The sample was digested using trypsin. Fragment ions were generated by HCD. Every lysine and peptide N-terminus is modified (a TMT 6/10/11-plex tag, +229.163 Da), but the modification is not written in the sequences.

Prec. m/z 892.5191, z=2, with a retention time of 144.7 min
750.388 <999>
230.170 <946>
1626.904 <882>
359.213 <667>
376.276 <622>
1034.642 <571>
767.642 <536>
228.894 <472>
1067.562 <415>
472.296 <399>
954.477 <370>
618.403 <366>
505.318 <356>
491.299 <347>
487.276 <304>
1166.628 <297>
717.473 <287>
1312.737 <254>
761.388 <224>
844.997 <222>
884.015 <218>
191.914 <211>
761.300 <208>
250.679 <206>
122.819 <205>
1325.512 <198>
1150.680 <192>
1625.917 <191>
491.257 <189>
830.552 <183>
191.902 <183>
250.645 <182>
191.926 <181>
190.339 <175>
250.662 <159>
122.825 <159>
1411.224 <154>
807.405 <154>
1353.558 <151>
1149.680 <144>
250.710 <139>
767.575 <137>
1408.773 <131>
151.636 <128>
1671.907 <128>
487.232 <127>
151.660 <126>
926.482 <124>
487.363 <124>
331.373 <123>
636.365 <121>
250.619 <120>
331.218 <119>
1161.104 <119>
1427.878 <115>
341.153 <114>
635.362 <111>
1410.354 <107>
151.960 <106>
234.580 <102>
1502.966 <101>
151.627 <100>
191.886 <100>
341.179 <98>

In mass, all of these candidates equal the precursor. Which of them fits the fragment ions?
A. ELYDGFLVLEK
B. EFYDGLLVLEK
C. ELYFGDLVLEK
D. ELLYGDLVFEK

Pick A, ELYDGFLVLEK. Matches among the b and y ions: 17 for A, 10 for B, 14 for C and 6 for D.

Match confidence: 99%
Peak assignments: cleaved tag at 230.170, a1 at 331.218, b1 at 359.213, y1 at 376.276, b2 at 472.296, y2 at 505.318, y3 at 618.403, b3 at 635.362, y4 at 717.473, b4 at 750.388, b5 at 807.405, y5 at 830.552, precursor-17^2 at 884.015, a6 at 926.482, b6 at 954.477, y7 at 1034.642, b7 at 1067.562, y8 at 1149.680, y8 iso1 at 1150.680, b8 at 1166.628, y9 at 1312.737, b10 at 1408.773